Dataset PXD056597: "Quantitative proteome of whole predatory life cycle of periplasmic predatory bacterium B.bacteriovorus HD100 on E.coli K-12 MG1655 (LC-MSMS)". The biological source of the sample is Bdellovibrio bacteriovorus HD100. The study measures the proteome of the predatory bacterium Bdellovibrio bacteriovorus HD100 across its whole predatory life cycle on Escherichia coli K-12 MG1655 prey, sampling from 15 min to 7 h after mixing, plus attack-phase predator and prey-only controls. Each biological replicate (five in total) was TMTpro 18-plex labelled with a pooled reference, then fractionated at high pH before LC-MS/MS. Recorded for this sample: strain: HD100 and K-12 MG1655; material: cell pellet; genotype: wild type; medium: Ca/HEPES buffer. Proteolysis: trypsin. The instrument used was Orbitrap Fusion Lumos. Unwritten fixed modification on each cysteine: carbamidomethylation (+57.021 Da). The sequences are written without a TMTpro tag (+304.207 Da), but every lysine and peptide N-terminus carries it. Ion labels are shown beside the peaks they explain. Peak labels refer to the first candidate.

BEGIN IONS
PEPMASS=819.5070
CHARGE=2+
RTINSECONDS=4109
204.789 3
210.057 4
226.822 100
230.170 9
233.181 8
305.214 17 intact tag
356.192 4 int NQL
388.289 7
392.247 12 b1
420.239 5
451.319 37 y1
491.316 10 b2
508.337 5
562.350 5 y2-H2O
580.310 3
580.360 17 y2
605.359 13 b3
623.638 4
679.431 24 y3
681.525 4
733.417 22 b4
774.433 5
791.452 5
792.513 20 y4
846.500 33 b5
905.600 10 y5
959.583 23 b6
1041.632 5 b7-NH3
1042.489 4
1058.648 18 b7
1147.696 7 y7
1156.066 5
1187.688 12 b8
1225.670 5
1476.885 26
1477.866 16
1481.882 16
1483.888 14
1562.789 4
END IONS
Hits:
- SVNQLLVEK [firm, 99%]
PTMs: only the fixed ones
Elemental formula: C61[13C]14H130N14[15N]4O21
Theoretical neutral mass: 1637.0009 Da
Mass error: -0.9 ppm
Protein: Uncharacterized protein (Bd3066, Q6MIT2)
Residues: 203-211
Protein's organism: Bdellovibrio bacteriovorus
Order not fixed by the main ion series: none